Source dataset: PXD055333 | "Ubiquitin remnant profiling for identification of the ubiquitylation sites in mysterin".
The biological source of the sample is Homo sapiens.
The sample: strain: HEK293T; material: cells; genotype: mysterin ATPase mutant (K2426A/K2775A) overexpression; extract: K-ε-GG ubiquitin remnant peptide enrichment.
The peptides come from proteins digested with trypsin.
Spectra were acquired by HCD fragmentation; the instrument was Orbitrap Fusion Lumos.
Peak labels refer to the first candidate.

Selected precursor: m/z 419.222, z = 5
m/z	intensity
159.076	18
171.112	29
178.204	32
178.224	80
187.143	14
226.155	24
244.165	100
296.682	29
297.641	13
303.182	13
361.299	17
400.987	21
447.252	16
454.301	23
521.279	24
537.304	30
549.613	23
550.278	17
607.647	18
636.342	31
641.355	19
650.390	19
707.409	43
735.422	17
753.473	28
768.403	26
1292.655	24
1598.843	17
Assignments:
y2 +PK: 244.165
y4 +PL: 454.301
y6 +GK(+114.04): 753.473
y10: 1292.655
y12 2+ +DK: 768.403
y15 3+ +GVE: 607.647
b2 +GI: 171.112
y2-H2O: 226.155
Ranked matches:
1. GITGVEDKESWHGK(+114.04)PLPK (70%)
2. GITGVEDK(+114.04)ESWHGKPLPK (20%)
Species: Homo sapiens; Observed mass: 2091.074 Da